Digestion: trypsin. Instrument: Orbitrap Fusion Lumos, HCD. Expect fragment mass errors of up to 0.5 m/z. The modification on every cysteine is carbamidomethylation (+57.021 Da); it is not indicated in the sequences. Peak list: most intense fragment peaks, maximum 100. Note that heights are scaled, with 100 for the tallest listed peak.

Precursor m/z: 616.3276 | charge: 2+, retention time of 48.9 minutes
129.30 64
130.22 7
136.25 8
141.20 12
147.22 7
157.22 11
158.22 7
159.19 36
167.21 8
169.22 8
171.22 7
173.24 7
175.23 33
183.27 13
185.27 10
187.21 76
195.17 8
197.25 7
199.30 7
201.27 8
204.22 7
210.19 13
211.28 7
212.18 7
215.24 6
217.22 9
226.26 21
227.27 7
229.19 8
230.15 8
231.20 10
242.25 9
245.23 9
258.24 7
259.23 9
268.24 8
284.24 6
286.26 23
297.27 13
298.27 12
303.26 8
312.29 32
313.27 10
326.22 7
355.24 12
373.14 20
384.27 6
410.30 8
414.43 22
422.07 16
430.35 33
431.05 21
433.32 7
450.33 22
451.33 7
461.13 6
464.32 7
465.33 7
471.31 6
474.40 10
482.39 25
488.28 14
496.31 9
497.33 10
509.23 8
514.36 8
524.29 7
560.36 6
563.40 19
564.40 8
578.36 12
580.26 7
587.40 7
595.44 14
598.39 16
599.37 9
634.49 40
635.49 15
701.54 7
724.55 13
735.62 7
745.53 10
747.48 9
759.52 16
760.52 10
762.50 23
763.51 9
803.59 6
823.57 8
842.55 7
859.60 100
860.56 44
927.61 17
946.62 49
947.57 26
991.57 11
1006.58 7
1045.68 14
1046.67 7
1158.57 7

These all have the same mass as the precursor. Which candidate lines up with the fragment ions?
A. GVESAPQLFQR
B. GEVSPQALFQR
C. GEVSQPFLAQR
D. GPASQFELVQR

Selected: B, GEVSPQALFQR.

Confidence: very strong, 99%
Peak identities: 157.22 y1-H2O+, 159.19 a2+, 169.22 b2-H2O+, 175.23 y1+, 187.21 b2+, 258.24 a3+, 268.24 b3-H2O+, 286.26 b3+, 303.26 y2+, 355.24 b4-H2O+, 373.14 b4+, 430.35 y7++, 433.32 y3-NH3+, 450.33 y3+, 451.33 y3+ iso1, 563.40 y4+, 564.40 y4+ iso1, 598.39 b6+, 634.49 y5+, 635.49 y5+ iso1, 745.53 y6-NH3+, 762.50 y6+, 763.51 y6+ iso1, 842.55 y7-NH3+, 859.60 y7+, 860.56 y7+ iso1, 946.62 y8+, 947.57 y8+ iso1, 1045.68 y9+, 1046.67 y9+ iso1